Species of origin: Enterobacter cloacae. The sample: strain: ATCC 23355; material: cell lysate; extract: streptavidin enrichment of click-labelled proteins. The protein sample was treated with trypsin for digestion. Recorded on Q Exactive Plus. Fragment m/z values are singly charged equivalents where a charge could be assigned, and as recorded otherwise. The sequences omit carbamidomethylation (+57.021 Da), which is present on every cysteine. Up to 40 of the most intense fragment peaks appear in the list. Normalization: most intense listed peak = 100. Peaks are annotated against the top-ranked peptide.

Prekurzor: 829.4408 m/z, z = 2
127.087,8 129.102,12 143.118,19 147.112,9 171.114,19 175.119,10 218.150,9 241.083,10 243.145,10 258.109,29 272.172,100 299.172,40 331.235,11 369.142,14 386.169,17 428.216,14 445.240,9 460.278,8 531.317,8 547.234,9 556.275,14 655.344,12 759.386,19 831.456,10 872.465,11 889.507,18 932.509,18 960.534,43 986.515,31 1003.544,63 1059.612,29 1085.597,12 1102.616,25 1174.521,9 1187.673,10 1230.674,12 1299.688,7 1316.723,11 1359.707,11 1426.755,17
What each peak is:
147.112 y_1 +K
218.150 y_2 +A
331.235 y_3 +L
460.278 y_4 +E
531.317 y_5 +A
831.456 y_7 +EK(+43.01)
932.509 y_8 +T
1003.544 y_9 +A
1102.616 y_10 +V
1230.674 y_11 +Q
1359.707 y_12 +E
171.114 b_2 +AV
299.172 b_3 +Q
428.216 b_4 +E
556.275 b_5 +Q
655.344 b_6 +V
129.102 y_1-H2O
986.515 y_9-NH3
1085.597 y_10-NH3
143.118 a_2
243.145 internal K(+43.01)A
258.109 internal QE
386.169 internal QEQ
Match: AVQEQVATEK(+43.01)AELAK 90%
Modified residues: carbamylation on K10 | Molecular formula: C70H120N20O26 | Explained intensity: 55% | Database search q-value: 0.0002 | Observed mass: 1656.867 Da | Stretches of unproven order: A1-V2, E9-K10